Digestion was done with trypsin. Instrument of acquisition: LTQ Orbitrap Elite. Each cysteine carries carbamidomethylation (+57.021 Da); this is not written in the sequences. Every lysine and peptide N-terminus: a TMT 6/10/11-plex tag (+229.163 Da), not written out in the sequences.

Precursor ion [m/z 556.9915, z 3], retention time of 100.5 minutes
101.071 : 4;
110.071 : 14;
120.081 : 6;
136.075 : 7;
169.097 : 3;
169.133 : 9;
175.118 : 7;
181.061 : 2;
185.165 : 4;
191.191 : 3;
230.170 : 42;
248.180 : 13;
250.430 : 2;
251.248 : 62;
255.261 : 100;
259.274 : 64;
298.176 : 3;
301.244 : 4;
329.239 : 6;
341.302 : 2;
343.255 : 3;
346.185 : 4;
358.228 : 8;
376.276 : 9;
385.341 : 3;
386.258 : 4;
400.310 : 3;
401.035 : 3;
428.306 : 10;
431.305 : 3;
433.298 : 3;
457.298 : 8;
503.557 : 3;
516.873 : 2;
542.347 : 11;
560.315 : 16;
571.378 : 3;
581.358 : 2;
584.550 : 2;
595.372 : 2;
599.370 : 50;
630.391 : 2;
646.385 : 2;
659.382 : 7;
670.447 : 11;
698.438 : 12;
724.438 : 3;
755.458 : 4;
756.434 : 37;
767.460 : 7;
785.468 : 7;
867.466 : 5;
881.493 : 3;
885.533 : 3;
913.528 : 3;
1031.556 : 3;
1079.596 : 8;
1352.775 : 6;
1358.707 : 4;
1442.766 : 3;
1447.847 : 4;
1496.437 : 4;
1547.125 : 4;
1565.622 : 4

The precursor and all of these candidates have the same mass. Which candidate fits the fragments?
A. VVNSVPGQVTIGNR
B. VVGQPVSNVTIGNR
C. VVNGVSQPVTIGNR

Choose C, VVNGVSQPVTIGNR. Compare the matched b and y ions: 7 for A, 6 for B and 12 for C.

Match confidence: very strong
Interpreted peaks:
175.118 → y1
346.185 → y3
560.315 → y5
659.382 → y6
756.434 → y7
329.239 → b1
428.306 → b2
542.347 → b3
599.370 → b4
698.438 → b5
785.468 → b6
913.528 → b7
867.466 → y8-NH3
581.358 → b4-H2O
767.460 → b6-H2O
301.244 → a1
400.310 → a2
571.378 → a4
670.447 → a5
885.533 → a7
298.176 → internal PVT
101.071 → imm(Q)
230.170 → tag ion